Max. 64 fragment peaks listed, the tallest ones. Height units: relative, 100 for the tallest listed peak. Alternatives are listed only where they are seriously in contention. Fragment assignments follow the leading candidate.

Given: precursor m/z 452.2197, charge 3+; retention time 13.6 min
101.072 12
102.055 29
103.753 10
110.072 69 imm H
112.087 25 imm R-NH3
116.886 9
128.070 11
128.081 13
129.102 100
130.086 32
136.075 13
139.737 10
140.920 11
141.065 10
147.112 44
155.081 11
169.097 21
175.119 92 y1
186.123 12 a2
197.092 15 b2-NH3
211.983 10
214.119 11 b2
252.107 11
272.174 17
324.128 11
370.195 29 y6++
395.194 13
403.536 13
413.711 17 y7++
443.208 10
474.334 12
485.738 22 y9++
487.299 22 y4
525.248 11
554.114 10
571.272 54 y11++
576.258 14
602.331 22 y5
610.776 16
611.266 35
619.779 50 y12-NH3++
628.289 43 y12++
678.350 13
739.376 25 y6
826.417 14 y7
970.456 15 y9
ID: VNGNGSSHDVNVR (very strong, 99%)
Modified residues: none | Molecular formula: C53H87N21O21 | Calculated mass: 1353.6385 Da | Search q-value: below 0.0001 | Measured neutral mass: 1353.637 Da | Stretches of unproven order: G3-N4, G5-S6, V10-V12

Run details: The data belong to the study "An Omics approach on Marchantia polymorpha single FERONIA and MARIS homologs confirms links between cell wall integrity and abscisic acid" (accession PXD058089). Source organism: Marchantia polymorpha. Conditions of this sample: run type: fraction series; material: thallus with rhizoids; pooled conditions: Tak-1, Tak-2, Mpfer-1, Mpmri-1; extract: strong cation exchange fractionation; fraction: SCX fraction 8. The digest was prepared with trypsin. Instrument and fragmentation method: Q Exactive Plus, HCD.